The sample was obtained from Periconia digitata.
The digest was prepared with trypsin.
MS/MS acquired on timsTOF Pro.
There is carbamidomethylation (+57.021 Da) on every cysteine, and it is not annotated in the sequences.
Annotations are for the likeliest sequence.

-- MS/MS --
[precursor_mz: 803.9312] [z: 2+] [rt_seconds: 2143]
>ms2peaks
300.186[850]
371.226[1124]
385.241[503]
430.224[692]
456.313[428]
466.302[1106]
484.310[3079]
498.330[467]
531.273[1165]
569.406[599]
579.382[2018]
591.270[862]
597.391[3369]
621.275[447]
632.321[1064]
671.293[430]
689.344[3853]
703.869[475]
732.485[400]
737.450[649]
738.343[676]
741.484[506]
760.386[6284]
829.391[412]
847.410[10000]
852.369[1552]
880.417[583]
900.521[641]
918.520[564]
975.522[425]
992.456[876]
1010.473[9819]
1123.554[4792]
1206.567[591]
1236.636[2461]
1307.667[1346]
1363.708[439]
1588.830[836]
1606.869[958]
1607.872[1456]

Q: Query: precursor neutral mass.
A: First m/z − 1.00728, then × 2: 1605.848 Da.

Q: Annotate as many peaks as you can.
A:
m/z 430.224: y4
m/z 531.273: y5 +T
m/z 632.321: y6 +T
m/z 689.344: y7 +G
m/z 760.386: y8 +A
m/z 847.410: y9 +S
m/z 1010.473: y10 +Y
m/z 1123.554: y11 +L
m/z 1236.636: y12 +L
m/z 1307.667: y13 +A
m/z 703.869: y14²⁺ +V
m/z 300.186: b3 +SLV
m/z 371.226: b4 +A
m/z 484.310: b5 +L
m/z 597.391: b6 +L
m/z 918.520: b9 +YSA
m/z 1363.708: b14
m/z 829.391: y9-H2O
m/z 992.456: y10-H2O
m/z 466.302: b5-H2O
m/z 579.382: b6-H2O
m/z 900.521: b9-H2O
m/z 456.313: a5

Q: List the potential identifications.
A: SLVALLYSAGTTGEPK
Confidence: very high, 99%

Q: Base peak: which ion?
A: Peak m/z 847.410 -> y9: the last 9 residues (SAGTTGEPK), charge 1+.